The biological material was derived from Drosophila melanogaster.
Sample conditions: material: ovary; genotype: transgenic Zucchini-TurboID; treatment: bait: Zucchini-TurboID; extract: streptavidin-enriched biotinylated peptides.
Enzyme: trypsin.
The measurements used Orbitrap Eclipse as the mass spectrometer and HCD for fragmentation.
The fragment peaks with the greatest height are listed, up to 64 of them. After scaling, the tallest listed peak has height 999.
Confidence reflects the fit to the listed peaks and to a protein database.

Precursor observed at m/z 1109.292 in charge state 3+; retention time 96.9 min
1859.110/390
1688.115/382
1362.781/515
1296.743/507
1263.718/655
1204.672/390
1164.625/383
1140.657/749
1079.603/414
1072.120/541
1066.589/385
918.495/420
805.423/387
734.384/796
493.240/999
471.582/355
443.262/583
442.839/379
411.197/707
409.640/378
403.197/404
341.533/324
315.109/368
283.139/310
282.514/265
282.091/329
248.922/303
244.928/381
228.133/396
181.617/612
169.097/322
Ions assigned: 228.133 int NL, 283.139 int PNA, 411.197 int PNAQ, 443.262 y5, 493.240 b5, 734.384 b7, 805.423 b8, 918.495 b9, 1072.120 y22²⁺, 1079.603 y10, 1140.657 y23²⁺, 1204.672 y24²⁺, 1263.718 y12, 1296.743 y26²⁺, 1362.781 y13, 1859.110 y19
Best hit: [Gln->pyro-Glu]-QVPNAQLALQHNLGLGGAVVVALYRLGFPGAAK
P(correct): 90%
Other candidates: none
PTMs: cyclisation to pyroglutamate on the N-terminus
Theoretical neutral mass: 3324.8459 Da
Intensity explained: 61%
Bond coverage: 11 of 32
Source protein: propanoyl-CoA C-acyltransferase (Dmel\CG17597, Q9VJ44)
Species: Drosophila melanogaster
Residues whose order the peaks leave open: Q1-A5, Q6-L7, N12-G14, L15-V20, A22-L23, Y24-F28, P29-K33